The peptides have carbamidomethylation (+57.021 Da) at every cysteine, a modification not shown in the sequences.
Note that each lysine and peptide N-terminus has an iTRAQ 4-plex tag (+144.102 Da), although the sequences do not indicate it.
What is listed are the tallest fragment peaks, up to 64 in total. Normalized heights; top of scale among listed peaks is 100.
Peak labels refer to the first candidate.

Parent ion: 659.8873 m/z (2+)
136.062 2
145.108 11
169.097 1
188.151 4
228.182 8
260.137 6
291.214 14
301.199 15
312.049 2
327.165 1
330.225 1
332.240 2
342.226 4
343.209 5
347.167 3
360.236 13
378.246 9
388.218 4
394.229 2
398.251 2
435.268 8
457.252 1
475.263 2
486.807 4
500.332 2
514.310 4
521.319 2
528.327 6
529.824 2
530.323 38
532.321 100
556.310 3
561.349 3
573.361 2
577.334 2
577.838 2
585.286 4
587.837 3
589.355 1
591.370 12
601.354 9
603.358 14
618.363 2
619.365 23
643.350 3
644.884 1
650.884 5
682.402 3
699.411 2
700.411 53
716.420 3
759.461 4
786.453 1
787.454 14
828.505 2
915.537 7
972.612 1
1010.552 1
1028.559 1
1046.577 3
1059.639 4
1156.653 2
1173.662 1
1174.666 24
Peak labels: 291.214 = y1; 378.246 = y2; 435.268 = y3; 532.321 = y4; 603.358 = y5; 700.411 = y6; 972.612 = y7; 486.807 = y7++; 1059.639 = y8; 530.323 = y8++; 260.137 = b1; 347.167 = b2; 619.365 = b3; 716.420 = b4; 787.454 = b5; 394.229 = b5++; 1028.559 = b8; 360.236 = y2-H2O; 514.310 = y4-H2O; 682.402 = y6-H2O; 521.319 = y8-H2O++; 601.354 = b3-H2O; 1010.552 = b8-H2O; 591.370 = a3; 759.461 = a5; 650.884 = parent-H2O++; 169.097 = int PA; 528.327 = int SKPA; 145.108 = tag ion
Top candidate: DSKPAPGSK
Certainty: 99%
Modifications: only the fixed ones
Elemental formula: C49[13C]9H99N14[15N]3O17
Precursor error: -1.3 ppm
Bonds covered: 8 of 8
Measured neutral mass: 1317.760 Da
Order not fixed by the main ion series: none

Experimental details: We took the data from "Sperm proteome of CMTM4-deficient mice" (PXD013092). This sample is of Mus musculus origin. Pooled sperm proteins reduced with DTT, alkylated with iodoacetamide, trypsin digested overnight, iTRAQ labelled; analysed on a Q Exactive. Proteolytic enzyme: trypsin. Tandem mass spectra were obtained on Q Exactive.